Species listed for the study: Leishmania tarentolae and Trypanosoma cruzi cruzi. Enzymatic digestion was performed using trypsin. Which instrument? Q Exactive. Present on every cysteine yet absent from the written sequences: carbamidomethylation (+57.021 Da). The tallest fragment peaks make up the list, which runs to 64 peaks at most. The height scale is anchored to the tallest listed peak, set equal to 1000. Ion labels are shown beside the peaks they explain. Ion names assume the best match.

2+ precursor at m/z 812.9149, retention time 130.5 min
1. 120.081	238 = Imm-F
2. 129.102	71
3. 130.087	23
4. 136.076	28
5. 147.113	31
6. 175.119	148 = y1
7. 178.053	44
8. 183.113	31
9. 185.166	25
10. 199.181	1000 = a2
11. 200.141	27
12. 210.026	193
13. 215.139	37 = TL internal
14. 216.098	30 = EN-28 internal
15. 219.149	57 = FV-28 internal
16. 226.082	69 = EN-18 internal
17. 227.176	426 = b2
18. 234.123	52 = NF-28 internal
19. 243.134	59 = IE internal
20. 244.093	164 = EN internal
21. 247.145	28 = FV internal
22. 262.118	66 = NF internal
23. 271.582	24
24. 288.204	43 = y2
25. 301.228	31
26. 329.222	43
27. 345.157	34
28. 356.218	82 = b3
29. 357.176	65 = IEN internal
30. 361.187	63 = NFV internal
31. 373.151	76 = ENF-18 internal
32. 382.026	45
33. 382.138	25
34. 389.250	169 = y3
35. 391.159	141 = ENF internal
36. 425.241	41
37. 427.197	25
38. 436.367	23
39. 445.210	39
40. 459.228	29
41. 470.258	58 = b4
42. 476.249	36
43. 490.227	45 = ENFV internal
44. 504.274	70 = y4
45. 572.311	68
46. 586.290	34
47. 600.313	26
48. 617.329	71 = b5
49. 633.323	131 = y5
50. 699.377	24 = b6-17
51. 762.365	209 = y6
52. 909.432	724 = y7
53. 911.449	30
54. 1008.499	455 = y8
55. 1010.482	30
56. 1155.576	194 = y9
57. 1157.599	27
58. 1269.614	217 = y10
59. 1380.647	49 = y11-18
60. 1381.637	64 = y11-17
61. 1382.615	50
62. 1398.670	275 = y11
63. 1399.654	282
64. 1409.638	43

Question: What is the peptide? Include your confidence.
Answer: IIENFVFEEDTLR
Confidence: firm
Lower-ranked matches: none

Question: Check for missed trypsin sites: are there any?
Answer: None.

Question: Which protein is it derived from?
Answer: Uncharacterized protein (LtaPh_3662100, A0A640KXH3, Leishmania tarentolae), residues 162 to 174.

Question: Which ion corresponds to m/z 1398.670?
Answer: m/z 1398.670 is labelled y11, which refers to the last 11 residues (ENFVFEEDTLR), charge 1+.